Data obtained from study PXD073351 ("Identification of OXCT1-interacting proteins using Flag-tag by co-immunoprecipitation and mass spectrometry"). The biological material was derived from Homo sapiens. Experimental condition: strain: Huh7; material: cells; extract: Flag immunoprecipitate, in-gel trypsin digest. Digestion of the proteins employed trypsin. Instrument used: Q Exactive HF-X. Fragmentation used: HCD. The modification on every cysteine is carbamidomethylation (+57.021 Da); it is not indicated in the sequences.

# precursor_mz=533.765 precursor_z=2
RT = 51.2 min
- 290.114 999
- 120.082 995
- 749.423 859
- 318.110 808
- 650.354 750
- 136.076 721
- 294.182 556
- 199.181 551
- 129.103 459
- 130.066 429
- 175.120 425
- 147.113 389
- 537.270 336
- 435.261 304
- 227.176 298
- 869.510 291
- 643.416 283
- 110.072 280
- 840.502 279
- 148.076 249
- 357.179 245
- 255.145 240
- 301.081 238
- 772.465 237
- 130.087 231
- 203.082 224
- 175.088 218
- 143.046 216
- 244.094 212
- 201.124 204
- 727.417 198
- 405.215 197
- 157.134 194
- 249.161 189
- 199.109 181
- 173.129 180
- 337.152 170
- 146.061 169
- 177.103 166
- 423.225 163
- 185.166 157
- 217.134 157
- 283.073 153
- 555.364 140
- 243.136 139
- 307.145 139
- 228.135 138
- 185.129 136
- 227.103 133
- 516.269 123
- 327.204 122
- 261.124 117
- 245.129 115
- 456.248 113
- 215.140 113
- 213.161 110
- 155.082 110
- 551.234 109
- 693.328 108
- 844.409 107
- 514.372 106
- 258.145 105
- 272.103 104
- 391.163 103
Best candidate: DW[+15.9949]VLNEFK
Est. probability: 75%
Neutral mass: 1065.515 Da
Assigned peaks:
- 290.114 999 (a2)
- 120.082 995 (immonium F)
- 749.423 859 (y6)
- 318.110 808 (b2)
- 650.354 750 (y5)
- 136.076 721 (none)
- 294.182 556 (y2)
- 199.181 551 (none)
- 129.103 459 (y1-H2O)
- 130.066 429 (none)
- 175.120 425 (none)
- 147.113 389 (y1)
- 537.270 336 (y4)
- 435.261 304 (none)
- 227.176 298 (none)
- 869.510 291 (none)
- 643.416 283 (none)
- 110.072 280 (none)
- 840.502 279 (none)
- 148.076 249 (none)
- 357.179 245 (internal LNE)
- 255.145 240 (none)
- 301.081 238 (none)
- 772.465 237 (none)
- 130.087 231 (y1-NH3)
- 203.082 224 (none)
- 175.088 218 (none)
- 143.046 216 (none)
- 244.094 212 (none)
- 201.124 204 (none)
- 727.417 198 (none)
- 405.215 197 (y3-H2O)
- 157.134 194 (none)
- 249.161 189 (none)
- 199.109 181 (none)
- 173.129 180 (none)
- 337.152 170 (none)
- 146.061 169 (none)
- 177.103 166 (none)
- 423.225 163 (y3)
- 185.166 157 (none)
- 217.134 157 (none)
- 283.073 153 (none)
- 555.364 140 (none)
- 243.136 139 (none)
- 307.145 139 (none)
- 228.135 138 (none)
- 185.129 136 (none)
- 227.103 133 (none)
- 516.269 123 (none)
- 327.204 122 (internal VLN)
- 261.124 117 (none)
- 245.129 115 (none)
- 456.248 113 (internal VLNE)
- 215.140 113 (none)
- 213.161 110 (none)
- 155.082 110 (none)
- 551.234 109 (none)
- 693.328 108 (none)
- 844.409 107 (none)
- 514.372 106 (none)
- 258.145 105 (none)
- 272.103 104 (none)
- 391.163 103 (internal NEF)